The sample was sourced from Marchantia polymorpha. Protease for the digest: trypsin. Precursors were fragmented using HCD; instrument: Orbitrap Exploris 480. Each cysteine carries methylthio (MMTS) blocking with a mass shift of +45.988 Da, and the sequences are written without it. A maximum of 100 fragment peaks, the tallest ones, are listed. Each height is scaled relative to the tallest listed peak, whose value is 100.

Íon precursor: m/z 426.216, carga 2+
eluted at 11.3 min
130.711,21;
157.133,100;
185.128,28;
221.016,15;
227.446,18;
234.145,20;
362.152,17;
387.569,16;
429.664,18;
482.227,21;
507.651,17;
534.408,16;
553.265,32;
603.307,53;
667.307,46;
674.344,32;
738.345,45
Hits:
1) LANATM(+15.99)SK [99%]
Monoisotopic mass: 850.4219 Da
Cleavages seen: 5 of 7
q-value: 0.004
Protein's organism: Marchantia polymorpha
Measured neutral mass: 850.417 Da
Residues whose order the peaks leave open: T5-M6, S7-K8
Fragment assignments:
y2	234.145
y4	482.227
y5	553.265
y6	667.307
y7	738.345
b2	185.128
y6-CH4SO	603.307
y7-CH4SO	674.344
a2	157.133